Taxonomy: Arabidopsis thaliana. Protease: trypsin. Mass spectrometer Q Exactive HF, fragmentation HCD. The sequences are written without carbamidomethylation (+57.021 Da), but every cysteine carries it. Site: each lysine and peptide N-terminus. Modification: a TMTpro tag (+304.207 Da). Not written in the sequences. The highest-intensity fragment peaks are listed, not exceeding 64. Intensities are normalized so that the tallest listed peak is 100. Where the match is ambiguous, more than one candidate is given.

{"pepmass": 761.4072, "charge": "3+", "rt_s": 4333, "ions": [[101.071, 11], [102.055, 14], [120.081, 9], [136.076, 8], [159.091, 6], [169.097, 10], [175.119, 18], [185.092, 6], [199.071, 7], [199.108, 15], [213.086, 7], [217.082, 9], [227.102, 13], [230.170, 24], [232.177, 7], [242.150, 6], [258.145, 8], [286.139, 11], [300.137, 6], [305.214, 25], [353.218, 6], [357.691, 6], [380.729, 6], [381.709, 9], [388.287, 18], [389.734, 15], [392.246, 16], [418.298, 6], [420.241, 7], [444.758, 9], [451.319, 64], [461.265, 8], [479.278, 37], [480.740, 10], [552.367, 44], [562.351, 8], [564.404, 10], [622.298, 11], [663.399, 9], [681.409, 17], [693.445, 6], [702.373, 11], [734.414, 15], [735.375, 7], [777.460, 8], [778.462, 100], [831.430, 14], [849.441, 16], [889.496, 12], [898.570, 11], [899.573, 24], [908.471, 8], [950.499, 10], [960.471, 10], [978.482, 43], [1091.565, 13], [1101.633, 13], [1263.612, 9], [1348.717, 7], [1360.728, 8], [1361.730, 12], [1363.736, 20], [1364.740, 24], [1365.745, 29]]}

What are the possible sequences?
SSPWSELDGLQPETK (99%)

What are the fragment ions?
Q immonium = 101.071, E immonium = 102.055, W immonium = 159.091, internal SP = 185.092, internal SE-H2O = 199.071, internal PE-CO = 199.108, internal SE = 217.082, internal PE = 227.102, internal LQ = 242.150, internal LDG = 286.139, intact tag = 305.214, y4-H2O++ = 380.729, y4++ = 389.734, b1 = 392.246, y5-H2O++ = 444.758, y1 = 451.319, b2-H2O = 461.265, b2 = 479.278, y2 = 552.367, y3-H2O = 663.399, y3 = 681.409, y4 = 778.462, b5-H2O = 831.430, b5 = 849.441, y5-NH3 = 889.496, b6-H2O = 960.471, b6 = 978.482, b7 = 1091.565, b9 = 1263.612

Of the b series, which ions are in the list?
b1, b2, b5, b6, b7 and b9.

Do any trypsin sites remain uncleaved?
It has none.

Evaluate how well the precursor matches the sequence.
Referenced to the computed m/z of 761.4102, the error is -3.9 ppm.

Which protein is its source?
Methylenetetrahydrofolate reductase (NADH) 1 (MTHFR1, Q9SE60), residues 408 to 422; it is shared, with other genes numbering 2.